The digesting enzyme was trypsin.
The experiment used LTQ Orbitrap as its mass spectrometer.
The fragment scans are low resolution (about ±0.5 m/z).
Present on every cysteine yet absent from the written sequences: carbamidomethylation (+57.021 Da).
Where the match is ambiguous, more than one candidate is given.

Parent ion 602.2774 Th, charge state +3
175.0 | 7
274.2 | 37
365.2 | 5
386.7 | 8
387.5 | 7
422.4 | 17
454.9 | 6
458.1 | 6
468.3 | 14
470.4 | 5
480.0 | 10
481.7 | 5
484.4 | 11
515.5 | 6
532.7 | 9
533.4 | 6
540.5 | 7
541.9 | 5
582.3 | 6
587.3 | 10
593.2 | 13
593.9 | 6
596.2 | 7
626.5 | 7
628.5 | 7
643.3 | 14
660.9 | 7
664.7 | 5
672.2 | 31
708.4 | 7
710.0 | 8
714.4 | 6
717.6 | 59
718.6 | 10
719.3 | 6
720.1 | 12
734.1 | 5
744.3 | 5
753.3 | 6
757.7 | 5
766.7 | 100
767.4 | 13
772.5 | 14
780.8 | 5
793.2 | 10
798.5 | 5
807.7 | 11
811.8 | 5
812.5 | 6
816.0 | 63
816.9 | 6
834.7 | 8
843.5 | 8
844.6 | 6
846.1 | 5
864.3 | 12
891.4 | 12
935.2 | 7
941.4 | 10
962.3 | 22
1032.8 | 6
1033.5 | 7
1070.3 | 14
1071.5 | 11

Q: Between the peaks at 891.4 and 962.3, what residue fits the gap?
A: Difference 70.9, in line with alanine (A) (residue mass 71.0).

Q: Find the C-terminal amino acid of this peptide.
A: R = arginine.

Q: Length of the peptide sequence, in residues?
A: 16 residues in total.

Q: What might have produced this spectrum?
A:
1) (pyro)-QAS(ph)LDQQGAAEQQLVR (confidence 0.99)

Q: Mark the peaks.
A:
- 175.0: y1
- 274.2: y2
- 365.2: b4-H3PO4
- 386.7: y6 2+
- 422.4: y7 2+
- 468.3: b10-H3PO4 2+
- 481.7: b9 2+
- 515.5: y4
- 532.7: b11-H3PO4 2+
- 643.3: y5
- 660.9: b13-H3PO4 2+
- 672.2: y12 2+
- 710.0: b13 2+
- 717.6: b14-H3PO4 2+
- 766.7: b14 2+ or b15-H3PO4 2+
- 772.5: y6
- 798.5: y15-H3PO4 2+
- 816.0: b15 2+
- 843.5: y7
- 864.3: b9-H3PO4
- 891.4: b8
- 962.3: b9
- 1033.5: b10

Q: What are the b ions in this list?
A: b8, b9, b10, b13 and b15.

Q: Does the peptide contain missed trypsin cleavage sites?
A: Missed cleavages: none.

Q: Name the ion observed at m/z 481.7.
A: The peak at m/z 481.7 is b9 2+: the first 9 residues (QASLDQQGA), charge 2+.